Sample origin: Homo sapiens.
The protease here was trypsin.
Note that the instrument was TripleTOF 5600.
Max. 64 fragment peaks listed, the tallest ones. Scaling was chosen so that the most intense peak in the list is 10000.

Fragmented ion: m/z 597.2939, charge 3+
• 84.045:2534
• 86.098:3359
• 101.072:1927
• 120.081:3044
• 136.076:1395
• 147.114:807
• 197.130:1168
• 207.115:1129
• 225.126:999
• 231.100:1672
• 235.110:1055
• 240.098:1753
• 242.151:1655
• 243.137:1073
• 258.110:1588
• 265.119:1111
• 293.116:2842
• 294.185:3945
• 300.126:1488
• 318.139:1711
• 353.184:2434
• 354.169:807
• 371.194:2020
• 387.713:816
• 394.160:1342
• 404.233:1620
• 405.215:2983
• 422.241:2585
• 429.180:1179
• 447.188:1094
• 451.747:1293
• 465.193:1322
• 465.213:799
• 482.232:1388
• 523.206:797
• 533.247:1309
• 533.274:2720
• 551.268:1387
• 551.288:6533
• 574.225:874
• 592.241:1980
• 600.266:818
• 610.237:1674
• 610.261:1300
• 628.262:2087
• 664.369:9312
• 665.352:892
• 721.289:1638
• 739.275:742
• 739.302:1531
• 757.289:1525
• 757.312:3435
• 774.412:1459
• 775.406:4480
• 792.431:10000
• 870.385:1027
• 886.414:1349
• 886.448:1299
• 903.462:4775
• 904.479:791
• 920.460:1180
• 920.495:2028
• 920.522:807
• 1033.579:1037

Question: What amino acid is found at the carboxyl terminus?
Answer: Lysine, symbol K.

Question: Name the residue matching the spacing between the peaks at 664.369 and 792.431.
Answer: They sit 128.062 apart, and that matches glutamine (Q) (residue mass 128.059).

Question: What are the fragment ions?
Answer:
- 147.114: y1
- 294.185: y2
- 422.241: y3
- 551.288: y4
- 664.369: y5
- 792.431: y6
- 920.495: y7
- 1033.579: y8
- 235.110: b2
- 465.193: b4
- 628.262: b5
- 757.312: b6
- 870.385: b7
- 404.233: y3-H2O
- 405.215: y3-NH3
- 533.274: y4-H2O
- 774.412: y6-H2O
- 775.406: y6-NH3
- 387.713: y6-H2O(2+)
- 903.462: y7-NH3
- 451.747: y7-H2O(2+)
- 447.188: b4-H2O
- 610.261: b5-H2O
- 739.302: b6-H2O
- 207.115: a2
- 225.126: internal-EL-H2O
- 231.100: internal-TE
- 240.098: internal-EQ-H2O
- 242.151: internal-LQ
- 243.137: internal-EL
- 258.110: internal-EQ
- 265.119: internal-EY-CO
- 293.116: internal-EY
- 353.184: internal-ELQ-H2O
- 371.194: internal-ELQ
- 523.206: internal-TEYE
- 84.045: imm E-H2O
- 86.098: imm L/I
- 101.072: imm Q
- 120.081: imm F
- 136.076: imm Y

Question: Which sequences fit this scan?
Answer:
1) FSTEYELQQLEQFK, probability 0.99

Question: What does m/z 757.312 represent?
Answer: That peak, m/z 757.312, is b6: the first 6 residues (FSTEYE), charge 1+.

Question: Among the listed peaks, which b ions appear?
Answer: b2, b4, b5, b6 and b7.

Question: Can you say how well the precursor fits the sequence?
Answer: Computed m/z 597.2930, giving +1.6 ppm error.

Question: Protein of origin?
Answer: Aminopeptidase N (ANPEP, P15144), residues 909 to 922.